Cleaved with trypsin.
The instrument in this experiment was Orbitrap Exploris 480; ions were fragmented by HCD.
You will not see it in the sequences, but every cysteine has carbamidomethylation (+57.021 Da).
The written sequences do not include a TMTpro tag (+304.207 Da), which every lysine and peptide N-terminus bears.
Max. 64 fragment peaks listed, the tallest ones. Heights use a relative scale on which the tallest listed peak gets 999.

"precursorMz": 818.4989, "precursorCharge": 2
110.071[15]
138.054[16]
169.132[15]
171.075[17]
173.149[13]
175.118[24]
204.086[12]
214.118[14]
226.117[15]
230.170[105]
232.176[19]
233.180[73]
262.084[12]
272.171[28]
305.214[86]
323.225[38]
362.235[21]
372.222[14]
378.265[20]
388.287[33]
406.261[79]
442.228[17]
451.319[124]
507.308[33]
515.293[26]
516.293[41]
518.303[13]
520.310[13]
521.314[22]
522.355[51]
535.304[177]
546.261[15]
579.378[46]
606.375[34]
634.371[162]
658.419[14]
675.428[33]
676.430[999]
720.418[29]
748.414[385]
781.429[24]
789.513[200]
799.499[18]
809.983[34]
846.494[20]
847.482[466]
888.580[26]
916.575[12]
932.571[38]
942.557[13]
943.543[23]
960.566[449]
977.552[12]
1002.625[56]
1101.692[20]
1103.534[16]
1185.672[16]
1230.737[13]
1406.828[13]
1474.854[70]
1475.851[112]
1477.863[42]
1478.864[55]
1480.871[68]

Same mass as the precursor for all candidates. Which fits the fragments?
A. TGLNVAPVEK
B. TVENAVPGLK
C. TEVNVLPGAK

Best fit: C

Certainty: 0.99
Peak annotations: int VN at 214.118 | int PGA at 226.117 | cleaved tag at 305.214 | a1 at 378.265 | b1 at 406.261 | int EVNV at 442.228 | y1 at 451.319 | a2 at 507.308 | y2 at 522.355 | b2 at 535.304 | y3 at 579.378 | a3 at 606.375 | b3 at 634.371 | y4-H2O at 658.419 | y4 at 676.430 | a4 at 720.418 | b4 at 748.414 | y5 at 789.513 | prec-NH3^2+ at 809.983 | b5 at 847.482 | y6 at 888.580 | a6 at 932.571 | b6-H2O at 942.557 | b6-NH3 at 943.543 | b6 at 960.566 | y7 at 1002.625 | y8 at 1101.692 | b9 at 1185.672 | y9 at 1230.737